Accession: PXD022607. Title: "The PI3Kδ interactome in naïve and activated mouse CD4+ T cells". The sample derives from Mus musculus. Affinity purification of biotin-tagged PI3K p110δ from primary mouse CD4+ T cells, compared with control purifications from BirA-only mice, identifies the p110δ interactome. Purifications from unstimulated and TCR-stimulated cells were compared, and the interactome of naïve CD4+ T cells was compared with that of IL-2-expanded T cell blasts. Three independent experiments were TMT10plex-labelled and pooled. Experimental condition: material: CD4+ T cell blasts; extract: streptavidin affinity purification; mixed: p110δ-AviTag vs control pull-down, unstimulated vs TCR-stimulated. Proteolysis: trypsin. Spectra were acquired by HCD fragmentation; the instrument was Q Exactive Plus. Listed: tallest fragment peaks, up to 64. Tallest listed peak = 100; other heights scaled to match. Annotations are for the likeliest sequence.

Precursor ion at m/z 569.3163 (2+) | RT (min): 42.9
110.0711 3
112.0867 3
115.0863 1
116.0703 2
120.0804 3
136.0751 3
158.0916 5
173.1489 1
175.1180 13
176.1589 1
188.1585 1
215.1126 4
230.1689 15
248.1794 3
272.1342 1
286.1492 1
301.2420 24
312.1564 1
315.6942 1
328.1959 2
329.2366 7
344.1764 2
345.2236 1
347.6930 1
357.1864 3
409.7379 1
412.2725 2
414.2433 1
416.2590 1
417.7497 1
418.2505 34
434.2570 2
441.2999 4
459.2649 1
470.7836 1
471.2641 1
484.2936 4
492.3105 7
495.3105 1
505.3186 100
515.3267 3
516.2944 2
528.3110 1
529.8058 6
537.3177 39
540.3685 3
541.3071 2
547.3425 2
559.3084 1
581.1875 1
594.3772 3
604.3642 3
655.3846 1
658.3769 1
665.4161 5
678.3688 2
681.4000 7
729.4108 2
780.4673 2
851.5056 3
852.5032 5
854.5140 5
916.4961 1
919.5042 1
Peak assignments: {"112.09": "Imm-R-NH3", "158.09": "y1-NH3", "175.12": "y1", "215.11": "y2-NH3", "230.17": "intact tag", "301.24": "a1", "328.20": "y3-NH3", "329.24": "b1", "345.22": "y3", "412.27": "b2-CH4SO", "416.26": "y4", "515.33": "y5", "537.32": "parent-CH4SO(2+)", "559.31": "b3-CH4SO", "658.38": "b4-CH4SO", "729.41": "b5-CH4SO"}
Assignment: (tmt)-VM(ox)M(ox)VALGR
Conf.: 99%
Not ruled out: none close
Mods: a TMT 6/10/11-plex tag on the N-terminus, oxidation on M2 and oxidation on M3 | Theoretical neutral mass: 1136.6249 Da | Precursor error: -6.0 ppm | Intensity explained: 34% | Protein: mRNA turnover protein 4 homolog (Mrto4, Q9D0I8) | Position in protein: 72-79 | Precursor neutral mass: 1136.618 Da | Residues whose order the peaks leave open: L6-G7